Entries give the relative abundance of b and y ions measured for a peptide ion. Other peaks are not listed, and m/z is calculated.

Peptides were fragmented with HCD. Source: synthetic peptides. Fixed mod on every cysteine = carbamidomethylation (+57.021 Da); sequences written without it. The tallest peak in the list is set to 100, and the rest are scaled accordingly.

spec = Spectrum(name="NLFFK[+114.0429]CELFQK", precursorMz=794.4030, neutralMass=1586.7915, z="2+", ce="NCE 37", peaks=[(147.113, 31, "y1"), (228.134, 100, "b2"), (275.171, 32, "y2"), (375.203, 87, "b3"), (422.240, 62, "y3"), (533.771, 8, "y7++"), (535.324, 39, "y4"), (607.305, 8, "y8++"), (664.366, 30, "y5"), (824.397, 90, "y6"), (1066.535, 55, "y7"), (1213.603, 47, "y8"), (1360.672, 24, "y9")])

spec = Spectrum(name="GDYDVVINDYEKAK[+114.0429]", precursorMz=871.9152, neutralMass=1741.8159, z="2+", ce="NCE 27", peaks=[(173.056, 3, "b2"), (261.156, 17, "y1"), (332.193, 10, "y2"), (336.119, 6, "b3"), (451.146, 42, "b4"), (460.288, 23, "y3"), (550.214, 58, "b5"), (589.330, 10, "y4"), (649.283, 38, "b6"), (752.394, 17, "y5"), (762.367, 11, "b7"), (785.891, 4, "y12++"), (867.421, 23, "y6"), (981.464, 76, "y7"), (1094.548, 100, "y8"), (1193.616, 78, "y9"), (1292.684, 10, "y10"), (1407.711, 6, "y11"), (1482.675, 6, "b13")])

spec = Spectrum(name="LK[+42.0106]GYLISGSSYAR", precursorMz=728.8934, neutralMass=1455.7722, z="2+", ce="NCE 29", peaks=[(175.119, 4, "y1"), (246.156, 1, "y2"), (284.197, 37, "b2"), (341.218, 19, "b3"), (409.219, 2, "y3"), (496.251, 3, "y4"), (504.282, 16, "b4"), (583.283, 3, "y5"), (617.366, 11, "b5"), (640.305, 17, "y6"), (672.351, 5, "y12++"), (727.337, 58, "y7"), (730.450, 3, "b6"), (840.421, 49, "y8"), (953.505, 40, "y9"), (1116.568, 15, "y10"), (1173.590, 100, "y11"), (1343.695, 2, "y12")])

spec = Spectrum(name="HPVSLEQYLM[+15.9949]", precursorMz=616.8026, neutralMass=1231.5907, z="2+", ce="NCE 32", peaks=[(166.053, 100, "y1"), (235.119, 12, "b2"), (279.137, 47, "y2"), (332.177, 9, "b6++"), (334.187, 5, "b3"), (396.206, 4, "b7++"), (421.219, 2, "b4"), (442.201, 5, "y3"), (477.738, 2, "b8++"), (534.303, 9, "b5"), (570.259, 1, "y4"), (663.346, 20, "b6"), (791.405, 62, "b7"), (954.468, 54, "b8"), (1067.552, 19, "b9")])

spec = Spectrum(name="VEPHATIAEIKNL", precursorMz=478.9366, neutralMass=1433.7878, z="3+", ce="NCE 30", peaks=[(132.102, 60, "y1"), (229.118, 100, "b2"), (246.145, 36, "y2"), (267.637, 4, "b5++"), (318.161, 13, "b6++"), (344.205, 4, "y6++"), (374.240, 60, "y3"), (463.230, 10, "b4"), (487.324, 51, "y4"), (534.267, 10, "b5"), (555.319, 21, "y10++"), (595.332, 21, "b11++"), (603.846, 55, "y11++"), (616.366, 36, "y5"), (635.315, 49, "b6"), (668.367, 6, "y12++"), (687.404, 39, "y6"), (748.399, 15, "b7"), (800.488, 6, "y7"), (819.436, 10, "b8"), (901.535, 9, "y8"), (948.479, 10, "b9"), (972.572, 12, "y9")])

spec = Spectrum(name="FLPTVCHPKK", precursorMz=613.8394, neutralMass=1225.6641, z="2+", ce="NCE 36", peaks=[(147.113, 17, "y1"), (261.160, 14, "b2"), (275.208, 7, "y2"), (372.261, 45, "y3"), (435.237, 3, "y7++"), (483.763, 84, "y8++"), (509.319, 14, "y4"), (669.350, 32, "y5"), (768.419, 43, "y6"), (869.466, 57, "y7"), (966.519, 100, "y8")])

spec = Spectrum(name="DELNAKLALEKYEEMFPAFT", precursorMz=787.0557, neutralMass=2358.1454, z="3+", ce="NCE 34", peaks=[(120.066, 46, "y1"), (245.077, 79, "b2"), (267.134, 100, "y2"), (338.171, 2, "y3"), (358.161, 25, "b3"), (435.224, 57, "y4"), (472.204, 22, "b4"), (543.241, 40, "b5"), (582.292, 6, "y5"), (671.336, 8, "b6"), (694.875, 5, "b12++"), (759.396, 6, "b13++"), (784.420, 26, "b7"), (823.917, 15, "b14++"), (855.457, 26, "b8"), (889.438, 24, "b15++"), (908.963, 2, "y15++"), (962.972, 23, "b16++"), (968.541, 16, "b9"), (1047.017, 7, "b18++"), (1097.584, 16, "b10"), (1225.679, 4, "b11")])

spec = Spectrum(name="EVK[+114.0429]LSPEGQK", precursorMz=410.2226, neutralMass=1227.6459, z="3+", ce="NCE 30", peaks=[(138.089, 1, "y2++"), (147.113, 12, "y1"), (229.118, 3, "b2"), (275.171, 3, "y2"), (279.648, 61, "y5++"), (323.164, 5, "y6++"), (332.193, 35, "y3"), (461.235, 28, "y4"), (500.775, 3, "y8++"), (558.288, 100, "y5"), (645.320, 21, "y6"), (758.404, 5, "y7")])

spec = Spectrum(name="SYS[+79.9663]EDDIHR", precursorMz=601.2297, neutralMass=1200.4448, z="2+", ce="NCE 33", peaks=[(175.119, 58, "y1"), (251.103, 46, "b2"), (270.648, 3, "y4++"), (312.178, 65, "y2"), (328.162, 7, "y5++"), (392.683, 3, "y6++"), (418.101, 6, "b3"), (425.262, 54, "y3"), (540.289, 67, "y4"), (655.316, 100, "y5"), (784.358, 73, "y6"), (951.357, 34, "y7")])

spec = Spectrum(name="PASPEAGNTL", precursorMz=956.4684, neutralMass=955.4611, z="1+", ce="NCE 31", peaks=[(169.097, 9, "b2"), (233.150, 3, "y2"), (256.129, 35, "b3"), (353.182, 4, "b4"), (475.251, 12, "y5"), (482.225, 36, "b5"), (553.262, 32, "b6"), (610.283, 21, "b7"), (701.346, 100, "y7"), (724.326, 19, "b8"), (788.378, 28, "y8"), (825.374, 14, "b9")])

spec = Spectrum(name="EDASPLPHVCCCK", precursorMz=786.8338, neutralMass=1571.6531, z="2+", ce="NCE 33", peaks=[(147.113, 5, "y1"), (245.077, 14, "b2"), (307.143, 7, "y2"), (316.114, 16, "b3"), (403.146, 7, "b4"), (432.170, 5, "y6++"), (467.174, 7, "y3"), (480.696, 44, "y7++"), (500.199, 5, "b5"), (585.764, 21, "y9++"), (613.283, 2, "b6"), (627.205, 30, "y4"), (629.280, 12, "y10++"), (664.799, 5, "y11++"), (722.312, 2, "y12++"), (726.273, 21, "y5"), (847.394, 2, "b8"), (863.332, 12, "y6"), (960.385, 100, "y7"), (1073.469, 7, "y8"), (1170.522, 33, "y9"), (1257.554, 5, "y10")])